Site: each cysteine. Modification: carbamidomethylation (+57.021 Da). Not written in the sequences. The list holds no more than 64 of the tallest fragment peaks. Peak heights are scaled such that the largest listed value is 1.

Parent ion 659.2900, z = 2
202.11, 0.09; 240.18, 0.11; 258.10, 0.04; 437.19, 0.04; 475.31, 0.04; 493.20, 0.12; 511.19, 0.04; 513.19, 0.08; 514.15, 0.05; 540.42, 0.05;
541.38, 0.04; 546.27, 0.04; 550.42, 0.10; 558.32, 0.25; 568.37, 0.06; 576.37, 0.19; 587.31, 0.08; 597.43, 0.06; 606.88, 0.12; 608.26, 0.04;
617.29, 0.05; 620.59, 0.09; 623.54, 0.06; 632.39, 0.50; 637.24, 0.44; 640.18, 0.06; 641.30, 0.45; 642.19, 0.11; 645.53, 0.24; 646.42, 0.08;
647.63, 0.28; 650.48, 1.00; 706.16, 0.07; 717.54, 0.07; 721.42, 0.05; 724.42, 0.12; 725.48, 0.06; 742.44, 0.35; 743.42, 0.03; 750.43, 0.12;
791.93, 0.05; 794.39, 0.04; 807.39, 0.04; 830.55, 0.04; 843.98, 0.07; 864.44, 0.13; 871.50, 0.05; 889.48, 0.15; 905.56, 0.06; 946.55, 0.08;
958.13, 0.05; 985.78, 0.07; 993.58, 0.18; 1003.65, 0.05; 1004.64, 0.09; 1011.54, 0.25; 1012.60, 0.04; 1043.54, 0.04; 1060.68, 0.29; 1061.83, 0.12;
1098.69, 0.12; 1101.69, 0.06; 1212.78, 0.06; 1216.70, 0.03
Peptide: GSIGGGFSSGGFSGGS
Chance of being right: 50%
Not ruled out: GSLGGGFSSGGFSGGS (50%)
Mass alone cannot separate the I and L versions.
Precursor neutral mass: 1316.565 Da
Identified fragments, assuming the first: 202.11 [y3-18] | 240.18 [b3-18] | 258.10 [b3] | 493.20 [y6-18] | 511.19 [y6] | 558.32 [b7-18] | 568.37 [y7] | 576.37 [b7] | 645.53 [b8-18] | 646.42 [b8-18 iso1] | 650.48 [p-18(2+)] | 724.42 [y9-18] | 725.48 [y9-18 iso1] | 742.44 [y9] | 743.42 [y9 iso1] | 750.43 [b9] | 807.39 [b10] | 864.44 [b11] | 871.50 [y10-18] | 889.48 [y10] | 946.55 [y11] | 993.58 [b12-18] | 1003.65 [y12] | 1011.54 [b12] | 1012.60 [b12 iso1] | 1060.68 [y13] | 1061.83 [y13 iso1] | 1098.69 [b13]

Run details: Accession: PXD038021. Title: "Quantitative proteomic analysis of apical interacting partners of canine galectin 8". The sample is from Canis lupus familiaris. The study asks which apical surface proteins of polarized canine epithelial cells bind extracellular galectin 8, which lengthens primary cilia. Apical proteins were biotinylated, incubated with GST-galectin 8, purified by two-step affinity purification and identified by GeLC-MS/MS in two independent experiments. Conditions of this sample: treatment: GST-galectin 8 pull-down; extract: apical biotinylation and two-step affinity purification. The sample was digested using trypsin. Spectra were recorded on LTQ Orbitrap Elite using CID fragmentation. Fragment tolerance: 0.5 m/z.